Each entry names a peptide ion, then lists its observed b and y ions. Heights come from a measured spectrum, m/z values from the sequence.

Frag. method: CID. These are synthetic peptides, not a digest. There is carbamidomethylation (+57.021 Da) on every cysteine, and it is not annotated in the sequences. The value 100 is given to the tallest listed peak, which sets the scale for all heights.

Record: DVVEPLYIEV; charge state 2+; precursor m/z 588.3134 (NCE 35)
215.103 13 b2
247.129 14 y2
314.171 13 b3
360.213 46 y3
443.214 35 b4
523.276 13 y4
540.266 2 b5
636.360 1 y5
653.350 13 b6
733.413 48 y6
816.414 100 b7
862.456 20 y7
929.498 60 b8
961.524 9 y8
1058.540 36 b9
1060.593 1 y9

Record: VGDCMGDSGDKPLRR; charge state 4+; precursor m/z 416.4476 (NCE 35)
111.078 1 y2^3+
148.773 1 y3^3+
157.097 3 b2
166.114 1 y2^2+
175.119 1 y1
181.124 1 y4^3+
222.656 1 y3^2+
223.822 1 y5^3+
262.164 1 y6^3+
271.182 1 y4^2+
272.124 2 b3
281.172 1 y7^3+
310.182 38 y8^3+
331.220 1 y2
335.230 11 y5^2+
348.525 3 y9^3+
367.532 6 y10^3+
392.743 2 y6^2+
421.254 1 y7^2+
432.155 5 b4
444.304 1 y3
464.770 38 y8^2+
496.891 5 b14^3+
522.283 100 y9^2+
550.794 20 y10^2+
563.195 3 b5
610.240 1 b12^2+
616.314 13 y11^2+
620.217 1 b6
666.782 1 b13^2+
669.452 1 y5
696.330 4 y12^2+
735.244 5 b7
744.832 1 b14^2+
753.843 1 y13^2+
784.479 1 y6
822.276 1 b8
841.500 1 y7
879.297 1 b9
994.324 1 b10

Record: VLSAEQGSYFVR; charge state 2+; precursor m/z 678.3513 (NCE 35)
213.160 9 b2
274.187 11 y2
300.192 8 b3
371.229 4 b4
421.256 40 y3
428.719 1 y7^2+
493.241 4 y8^2+
500.271 21 b5
528.759 2 y9^2+
572.275 76 y10^2+
584.319 26 y4
628.330 46 b6
671.351 23 y5
685.352 1 b7
728.373 100 y6
772.384 10 b8
856.431 80 y7
935.447 14 b9
985.474 51 y8
1056.511 22 y9
1082.515 9 b10
1143.543 87 y10
1181.584 15 b11
1256.627 1 y11

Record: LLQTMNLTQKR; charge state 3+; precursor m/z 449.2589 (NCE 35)
152.111 1 y2^2+
175.119 1 y1
216.140 1 y3^2+
227.175 11 b2
266.664 1 y4^2+
303.214 1 y2
355.234 4 b3
380.227 1 y6^2+
431.272 2 y3
456.282 1 b4
496.271 18 y8^2+
532.320 1 y4
560.301 100 y9^2+
586.329 1 b10^2+
587.322 1 b5
616.843 10 y10^2+
645.404 1 y5
701.365 1 b6
759.447 1 y6
814.449 1 b7
890.488 1 y7
991.535 1 y8

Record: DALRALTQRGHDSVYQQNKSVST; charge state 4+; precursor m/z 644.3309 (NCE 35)
187.071 1 b2
207.098 2 y2
261.150 1 y5^2+
264.150 1 b5^2+
300.155 1 b3
318.172 1 y6^2+
342.533 1 b9^3+
361.540 1 b10^3+
371.216 1 b7^2+
382.201 1 y7^2+
393.198 1 y4
407.227 1 b11^3+
435.246 1 b8^2+
445.569 2 b12^3+
446.230 2 y8^2+
456.257 1 b4
474.580 3 b13^3+
507.602 4 b14^3+
513.296 1 b9^2+
517.246 1 y14^3+
521.293 2 y5
527.762 3 y9^2+
541.807 3 b10^2+
561.957 4 b15^3+
569.280 3 y15^3+
577.296 4 y10^2+
604.643 25 b16^3+
610.336 11 b11^2+
611.966 6 y16^3+
635.336 100 y6
667.850 7 b12^2+
678.326 2 y12^2+
683.343 3 y18^3+
685.344 7 b18^3+
711.366 4 b13^2+
728.042 9 b19^3+
741.425 2 b7
746.855 6 y13^2+
757.053 8 b20^3+
759.056 2 y20^3+
760.900 19 b14^2+
763.394 6 y7
790.075 88 b21^3+
796.751 1 y21^3+
819.086 42 b22^3+
820.430 3 y22^3+
842.432 11 b15^2+
853.416 2 y15^2+
869.484 1 b8
891.453 2 y8
906.461 6 b16^2+
917.446 2 y16^2+
967.969 1 y17^2+
970.490 2 b17^2+
1024.511 1 y18^2+
1025.585 1 b9
1054.516 1 y9
1082.607 1 b10
1091.559 1 b19^2+
1153.585 1 y10
1194.623 1 y21^2+
1219.665 1 b11
1334.692 1 b12
1520.793 1 b14

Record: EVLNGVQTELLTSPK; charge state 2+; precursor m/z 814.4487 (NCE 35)
229.118 1 b2
244.166 6 y2
331.198 20 y3
342.202 3 b3
432.245 11 y4
456.245 4 b4
513.267 4 b5
545.329 17 y5
558.319 1 y10^2+
586.830 1 y11^2+
612.335 11 b6
643.851 14 y12^2+
658.413 14 y6
700.393 61 y13^2+
740.394 9 b7
749.927 5 y14^2+
787.456 37 y7
841.441 3 b8
888.504 36 y8
970.484 4 b9
1016.562 100 y9
1083.568 7 b10
1115.631 16 y10
1172.652 44 y11
1196.652 5 b11
1286.695 29 y12
1297.700 13 b12
1384.732 3 b13
1399.779 5 y13
1481.785 3 b14

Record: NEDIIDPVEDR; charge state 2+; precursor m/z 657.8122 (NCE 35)
244.093 24 b2
290.146 3 y2
308.158 1 y5^2+
359.120 40 b3
365.672 3 y6^2+
419.188 6 y3
422.214 2 y7^2+
472.204 58 b4
478.756 2 y8^2+
518.257 2 y4
536.269 3 y9^2+
585.288 48 b5
600.791 4 y10^2+
615.310 59 y5
700.315 24 b6
730.337 100 y6
797.368 1 b7
843.421 99 y7
896.436 2 b8
956.505 18 y8
1025.479 4 b9
1071.532 35 y9
1140.505 1 b10

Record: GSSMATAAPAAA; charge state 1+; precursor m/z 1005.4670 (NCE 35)
329.182 1 y4
363.133 1 b4
400.219 22 y5
434.170 1 b5
471.256 10 y6
535.218 1 b6
572.304 1 y7
606.255 31 b7
643.341 1 y8
677.292 29 b8
774.345 13 b9
774.381 13 y9
845.382 53 b10
916.419 100 b11

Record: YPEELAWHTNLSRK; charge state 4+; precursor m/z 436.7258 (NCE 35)
147.113 2 y1
152.111 1 y2^2+
195.627 1 y3^2+
206.462 1 y5^3+
240.145 1 y6^3+
252.169 1 y4^2+
261.123 2 b2
285.831 2 y7^3+
303.214 1 y2
309.190 1 y5^2+
347.858 3 y8^3+
359.714 3 y6^2+
371.537 4 y9^3+
390.166 3 b3
390.246 3 y3
409.232 6 y10^3+
428.243 14 y7^2+
452.246 1 y11^3+
495.260 2 y12^3+
503.330 1 y4
513.738 1 b8^2+
519.209 4 b4
521.283 11 y8^2+
527.611 100 y13^3+
533.263 2 b13^3+
556.802 15 y9^2+
564.261 1 b9^2+
613.344 4 y10^2+
617.373 1 y5
621.283 3 b10^2+
632.293 4 b5
677.825 6 b11^2+
677.865 6 y11^2+
703.330 2 b6
718.421 2 y6
721.341 1 b12^2+
742.386 2 y12^2+
799.392 1 b13^2+
855.480 1 y7
889.409 1 b7
1026.468 1 b8

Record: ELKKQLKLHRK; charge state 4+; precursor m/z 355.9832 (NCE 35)
147.113 1 y1
152.111 1 y2^2+
167.113 1 b4^3+
185.124 1 y4^3+
209.799 1 b5^3+
220.640 2 y3^2+
227.822 1 y5^3+
243.134 1 b2
250.166 2 b4^2+
277.182 2 y4^2+
290.192 1 b7^3+
303.214 2 y2
308.203 5 y7^3+
314.195 1 b5^2+
327.887 1 b8^3+
341.230 4 y5^2+
350.901 1 y8^3+
371.229 1 b3
373.573 1 b9^3+
393.600 6 y9^3+
397.772 11 y6^2+
425.607 100 b10^3+
431.294 5 y10^3+
434.784 1 b7^2+
440.273 2 y3
461.801 6 y7^2+
499.324 1 b4
525.848 1 y8^2+
553.357 2 y4
559.856 1 b9^2+
627.382 1 b5
637.906 1 b10^2+
681.452 1 y5
740.466 1 b6
794.536 1 y6

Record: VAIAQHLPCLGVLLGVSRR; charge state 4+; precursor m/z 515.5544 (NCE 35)
166.114 1 y2^2+
171.113 3 b2
173.112 1 y4^3+
175.119 1 y1
192.119 1 y5^3+
259.164 1 y4^2+
284.197 1 b3
287.675 1 y5^2+
300.531 1 y8^3+
310.679 1 b6^2+
319.538 1 y9^3+
331.220 1 y2
344.217 1 y6^2+
355.234 1 b4
357.233 1 y10^3+
367.221 1 b7^2+
400.759 1 y7^2+
410.576 1 y11^3+
418.252 1 y3
442.927 3 y12^3+
450.293 1 y8^2+
478.804 2 y9^2+
480.622 2 y13^3+
483.293 1 b5
526.308 2 y14^3+
535.346 1 y10^2+
552.305 1 b10^2+
568.995 3 y15^3+
574.342 1 y5
592.674 25 y16^3+
615.361 1 y11^2+
620.352 1 b6
629.033 1 b18^3+
630.350 100 b12^2+
630.368 100 y17^3+
654.047 23 y18^3+
663.887 9 y12^2+
686.892 1 b13^2+
687.426 1 y6
720.429 1 y13^2+
733.436 1 b7
743.434 1 b14^2+
788.959 1 y14^2+
800.510 1 y7
821.479 1 b16^2+
830.488 1 b8
852.988 1 y15^2+
864.995 1 b17^2+
888.507 1 y16^2+
899.578 1 y8
956.600 1 y9
990.519 1 b9
1103.603 1 b10